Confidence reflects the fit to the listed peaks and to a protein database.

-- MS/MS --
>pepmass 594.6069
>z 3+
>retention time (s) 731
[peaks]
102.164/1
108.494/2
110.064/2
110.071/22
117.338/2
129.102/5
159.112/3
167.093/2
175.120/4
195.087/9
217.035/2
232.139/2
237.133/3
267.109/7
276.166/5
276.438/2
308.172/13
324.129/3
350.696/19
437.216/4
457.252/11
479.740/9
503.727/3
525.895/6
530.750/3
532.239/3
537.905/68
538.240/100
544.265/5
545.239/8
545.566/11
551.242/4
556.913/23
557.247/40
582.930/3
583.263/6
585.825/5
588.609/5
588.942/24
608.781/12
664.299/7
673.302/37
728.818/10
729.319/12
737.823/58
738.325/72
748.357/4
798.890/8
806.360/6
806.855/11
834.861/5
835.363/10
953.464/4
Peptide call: LGHEEEEEESRPQGR
P(correct): 99%
Other possibilities: -
Elemental formula: C71H112N24O30
Calculated mass: 1780.7976 Da
Precursor mass error: +0.7 ppm
Bond coverage: 11 of 14
Protein match: Erythrocyte membrane pfemp3, related protein (TGME49_268580, S8G906)
Position in protein: 439-453
Species: Toxoplasma gondii
Residues whose order the peaks leave open: S10-R11, P12-Q13
Identified fragments:
ion	m/z
y1	175.120
y2	232.139
y4	457.252
y6^2	350.696
y8^2	479.740
y9^2	544.265
y10^2	608.781
y11^2	673.302
y12^2	737.823
y13^2	806.360
y13^3	537.905
y14^2	834.861
y14^3	556.913
b3	308.172
b4	437.216
y11-H2O^2	664.299
y12-H2O^2	728.818
y12-NH3^2	729.319
precursor-H2O^3	588.609
int GHE	324.129
Imm-H	110.071
y13^3 13C	538.240
y14^3 13C	557.247
y12^2 13C	738.325
y13^2 13C	806.855
y14^2 13C	835.363

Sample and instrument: The sample was obtained from Toxoplasma gondii ME49. Sample conditions: strain: ME49; extract: in-gel tryptic digest. Peptides were generated by digestion with trypsin. Note that the instrument was Orbitrap Eclipse.